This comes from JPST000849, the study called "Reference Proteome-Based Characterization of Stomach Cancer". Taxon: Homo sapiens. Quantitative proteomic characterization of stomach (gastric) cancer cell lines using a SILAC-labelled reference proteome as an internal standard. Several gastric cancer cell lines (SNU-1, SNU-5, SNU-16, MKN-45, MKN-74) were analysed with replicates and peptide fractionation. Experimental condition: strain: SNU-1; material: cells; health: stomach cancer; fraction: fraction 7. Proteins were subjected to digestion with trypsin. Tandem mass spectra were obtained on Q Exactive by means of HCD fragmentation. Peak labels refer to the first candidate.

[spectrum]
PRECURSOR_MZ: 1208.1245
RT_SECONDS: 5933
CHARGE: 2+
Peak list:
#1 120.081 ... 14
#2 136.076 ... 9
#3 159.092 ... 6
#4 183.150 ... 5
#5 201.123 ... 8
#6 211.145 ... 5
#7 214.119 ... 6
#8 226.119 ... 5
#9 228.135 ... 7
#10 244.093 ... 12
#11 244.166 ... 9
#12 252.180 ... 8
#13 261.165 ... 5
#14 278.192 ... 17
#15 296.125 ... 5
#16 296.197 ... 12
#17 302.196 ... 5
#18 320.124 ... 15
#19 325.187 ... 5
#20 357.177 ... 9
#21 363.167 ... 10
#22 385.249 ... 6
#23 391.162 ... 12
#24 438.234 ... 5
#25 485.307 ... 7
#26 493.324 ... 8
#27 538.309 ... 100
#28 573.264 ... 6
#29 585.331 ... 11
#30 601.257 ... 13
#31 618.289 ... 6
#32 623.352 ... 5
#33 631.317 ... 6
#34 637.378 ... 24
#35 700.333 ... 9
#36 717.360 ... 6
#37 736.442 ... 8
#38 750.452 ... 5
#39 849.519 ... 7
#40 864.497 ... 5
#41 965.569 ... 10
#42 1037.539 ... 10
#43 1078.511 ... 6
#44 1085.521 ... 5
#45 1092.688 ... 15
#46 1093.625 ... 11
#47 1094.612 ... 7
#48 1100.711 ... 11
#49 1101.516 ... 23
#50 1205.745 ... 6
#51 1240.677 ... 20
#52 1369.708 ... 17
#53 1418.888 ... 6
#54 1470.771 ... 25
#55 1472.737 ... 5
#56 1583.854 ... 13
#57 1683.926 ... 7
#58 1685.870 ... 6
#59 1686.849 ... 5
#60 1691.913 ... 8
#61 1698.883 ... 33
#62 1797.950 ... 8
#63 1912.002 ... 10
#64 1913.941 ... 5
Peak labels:
278.19  y2
538.31  y4
637.38  y5
864.50  y7
1240.68  y10
1470.77  y12
1583.85  y13
1698.88  y14
1797.95  y15
1912.00  y16
320.12  b3
391.16  b4
618.29  b6
717.36  b7
261.17  y2-NH3
601.26  b6-NH3
700.33  b7-NH3
363.17  a4
214.12  int NV
228.14  int LN
244.09  int DGA
357.18  int DGAL
120.08  immonium F
136.08  immonium Y
Candidate peptides:
1. FDGALNVDLTEFQTNLVPYPR(+6), 99%
Modified residues: a heavy SILAC label on R21 | Elemental formula: C104[13C]6H165N27O34 | Theoretical neutral mass: 2414.2214 Da | Mass error: +5.4 ppm | Cleavages seen: 12 of 20 | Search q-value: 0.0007